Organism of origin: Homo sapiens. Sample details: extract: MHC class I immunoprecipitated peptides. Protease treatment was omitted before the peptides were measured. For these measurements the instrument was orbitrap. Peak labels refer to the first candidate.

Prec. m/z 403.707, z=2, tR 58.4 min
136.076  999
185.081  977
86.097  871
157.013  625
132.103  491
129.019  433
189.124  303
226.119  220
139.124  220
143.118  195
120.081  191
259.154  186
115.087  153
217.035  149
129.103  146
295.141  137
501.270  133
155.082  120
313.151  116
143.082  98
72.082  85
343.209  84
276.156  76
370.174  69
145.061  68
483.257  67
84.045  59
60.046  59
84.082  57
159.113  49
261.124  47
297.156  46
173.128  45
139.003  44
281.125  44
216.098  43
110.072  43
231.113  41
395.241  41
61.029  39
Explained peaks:
m/z 132.103: y1 +L
m/z 189.124: y2 +G
m/z 276.156: y3 +S
m/z 501.270: y6 +PGA
m/z 143.082: b2 +AA
m/z 483.257: y6-H2O
m/z 115.087: a2
m/z 145.061: int. SG
m/z 155.082: int. PG
m/z 216.098: int. GAS
m/z 226.119: int. PGA
m/z 261.124: int. YP
m/z 313.151: int. PGAS
m/z 370.174: int. PGASG
m/z 60.046: S immonium
m/z 86.097: L/I immonium
m/z 136.076: Y immonium
Sequence: AAYPGASGL
Posterior probability: 0.98
Next best: none in contention
Elemental formula: C36H55N9O12
Monoisotopic mass: 805.3970 Da
Bond coverage: 5 of 8
Organism: Homo sapiens
Measured neutral mass: 805.399 Da